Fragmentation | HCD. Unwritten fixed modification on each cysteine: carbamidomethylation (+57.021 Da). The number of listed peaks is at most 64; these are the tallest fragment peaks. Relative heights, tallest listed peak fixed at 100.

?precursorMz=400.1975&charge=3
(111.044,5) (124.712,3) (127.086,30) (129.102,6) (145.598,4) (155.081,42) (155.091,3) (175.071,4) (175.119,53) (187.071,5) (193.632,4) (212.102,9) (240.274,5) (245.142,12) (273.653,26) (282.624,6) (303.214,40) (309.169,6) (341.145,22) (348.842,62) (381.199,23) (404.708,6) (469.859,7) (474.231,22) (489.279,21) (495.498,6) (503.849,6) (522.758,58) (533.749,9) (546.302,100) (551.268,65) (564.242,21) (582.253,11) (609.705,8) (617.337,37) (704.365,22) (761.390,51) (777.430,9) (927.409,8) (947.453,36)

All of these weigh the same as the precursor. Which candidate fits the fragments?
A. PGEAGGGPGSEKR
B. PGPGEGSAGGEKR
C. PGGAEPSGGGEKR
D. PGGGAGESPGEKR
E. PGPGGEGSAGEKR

B

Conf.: very high
Fragment assignments:
mz,ion
175.119,y1
303.214,y2
489.279,y4
245.142,y4^2
546.302,y5
273.653,y5^2
617.337,y6
309.169,y6^2
704.365,y7
761.390,y8
381.199,y8^2
947.453,y10
474.231,y10^2
522.758,y11^2
348.842,y11^3
551.268,y12^2
155.081,b2
582.253,b7
564.242,b7-H2O
127.086,a2
187.071,internal GE
212.102,internal GPG
341.145,internal GPGE